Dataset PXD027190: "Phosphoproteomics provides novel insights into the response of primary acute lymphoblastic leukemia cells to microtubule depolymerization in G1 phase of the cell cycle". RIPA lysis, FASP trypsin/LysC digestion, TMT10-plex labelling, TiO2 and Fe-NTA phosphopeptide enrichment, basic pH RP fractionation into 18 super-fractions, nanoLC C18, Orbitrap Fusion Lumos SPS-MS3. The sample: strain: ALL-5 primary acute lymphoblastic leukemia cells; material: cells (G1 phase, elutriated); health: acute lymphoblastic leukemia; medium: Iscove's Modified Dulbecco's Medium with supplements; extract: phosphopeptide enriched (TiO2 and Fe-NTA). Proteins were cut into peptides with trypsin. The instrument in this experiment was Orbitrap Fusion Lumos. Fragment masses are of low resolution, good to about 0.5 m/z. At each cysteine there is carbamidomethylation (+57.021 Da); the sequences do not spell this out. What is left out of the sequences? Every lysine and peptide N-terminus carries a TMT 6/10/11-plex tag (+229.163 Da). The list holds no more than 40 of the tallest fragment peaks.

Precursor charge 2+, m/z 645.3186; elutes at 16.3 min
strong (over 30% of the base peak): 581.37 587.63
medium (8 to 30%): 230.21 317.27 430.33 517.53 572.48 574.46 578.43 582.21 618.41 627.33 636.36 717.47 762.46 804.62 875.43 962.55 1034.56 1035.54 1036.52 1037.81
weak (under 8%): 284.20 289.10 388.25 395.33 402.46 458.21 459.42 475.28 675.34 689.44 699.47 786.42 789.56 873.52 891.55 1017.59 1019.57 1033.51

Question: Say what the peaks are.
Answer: b1 +S 317.27, b2 +I 430.33, b3 +S 517.53, b4 +T 618.41, b5 +V 717.47, b6 +S 804.62, b7 +S 891.55, y4-H3PO4 388.25, y5-H3PO4 475.28, y6-H3PO4 574.46, y7-H3PO4 675.34, y8-H3PO4 762.46, y9-H3PO4 875.43, b5-H2O 699.47, b6-H2O 786.42, b7-H2O 873.52, b9-H3PO4 1017.59, a2 402.46, a5 689.44, prec-H2O++ 636.36

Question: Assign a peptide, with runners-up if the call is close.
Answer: SISTVSSGS(+79.97)R, 85%; SISTVSS(+79.97)GSR, 15%

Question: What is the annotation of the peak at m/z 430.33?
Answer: m/z 430.33 is labelled b2, which refers to the first 2 residues (SI), charge 1+.